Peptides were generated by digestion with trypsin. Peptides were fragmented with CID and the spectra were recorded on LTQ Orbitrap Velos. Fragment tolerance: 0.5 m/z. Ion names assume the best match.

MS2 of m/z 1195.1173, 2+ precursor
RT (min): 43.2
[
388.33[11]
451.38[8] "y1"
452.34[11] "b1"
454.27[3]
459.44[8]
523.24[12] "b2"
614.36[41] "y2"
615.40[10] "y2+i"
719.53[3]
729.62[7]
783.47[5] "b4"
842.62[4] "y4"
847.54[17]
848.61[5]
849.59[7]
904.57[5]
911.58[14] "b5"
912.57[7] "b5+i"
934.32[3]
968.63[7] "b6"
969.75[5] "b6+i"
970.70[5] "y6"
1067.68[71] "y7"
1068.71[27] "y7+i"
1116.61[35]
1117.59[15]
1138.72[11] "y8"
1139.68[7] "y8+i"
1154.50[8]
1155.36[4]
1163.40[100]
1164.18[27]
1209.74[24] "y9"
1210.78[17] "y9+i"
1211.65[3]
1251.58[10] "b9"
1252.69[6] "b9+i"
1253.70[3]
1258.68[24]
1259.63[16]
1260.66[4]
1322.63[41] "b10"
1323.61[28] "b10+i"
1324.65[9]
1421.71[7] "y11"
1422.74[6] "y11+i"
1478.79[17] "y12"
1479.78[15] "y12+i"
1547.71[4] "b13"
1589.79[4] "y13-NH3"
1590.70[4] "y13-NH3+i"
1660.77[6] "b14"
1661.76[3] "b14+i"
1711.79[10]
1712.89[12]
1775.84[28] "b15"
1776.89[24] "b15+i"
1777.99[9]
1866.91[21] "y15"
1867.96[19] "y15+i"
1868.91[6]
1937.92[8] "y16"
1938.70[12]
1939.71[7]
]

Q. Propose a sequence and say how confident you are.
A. [+304.2054]-M[+15.9949]APYQGPDAAPGALDYK[+304.2054]
Confidence: very high

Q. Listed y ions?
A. y1, y2, y4, y6, y7, y8, y9, y11, y12, y15 and y16.

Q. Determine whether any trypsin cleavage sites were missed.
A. No.